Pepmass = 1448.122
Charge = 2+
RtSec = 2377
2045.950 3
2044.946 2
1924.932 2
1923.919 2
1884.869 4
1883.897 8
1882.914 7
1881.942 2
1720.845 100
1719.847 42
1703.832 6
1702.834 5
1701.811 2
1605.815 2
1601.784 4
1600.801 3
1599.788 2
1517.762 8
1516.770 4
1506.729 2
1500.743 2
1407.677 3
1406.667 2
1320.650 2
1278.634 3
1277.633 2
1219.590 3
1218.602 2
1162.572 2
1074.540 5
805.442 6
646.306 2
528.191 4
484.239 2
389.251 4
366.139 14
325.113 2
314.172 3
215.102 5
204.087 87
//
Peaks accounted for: 204.087 -> HexNAc | 215.102 -> b2 | 314.172 -> b3 | 366.139 -> HexHexNAc | 389.251 -> y3 | 484.239 -> b5-H2O | 528.191 -> Hex2HexNAc | 646.306 -> b7 | 1516.770 -> Y0 | 1517.762 -> Y0 isotope | 1719.847 -> Y1
Top candidate: DVVSTGSPGDN(HexNAc2Hex6)VTIR
Reliability: fairly confident
Monoisotopic mass: 2894.2286 Da | Matched intensity: 48% | Measured neutral mass: 2894.229 Da | Order not shown by the fragments: D1-V2, S4-S7, P8-V12, T13-R15

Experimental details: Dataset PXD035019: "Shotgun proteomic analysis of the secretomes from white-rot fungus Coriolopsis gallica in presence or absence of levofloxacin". Sample species: Coriolopsis gallica. Digestion enzyme: trypsin. Instrument of acquisition: Q Exactive HF.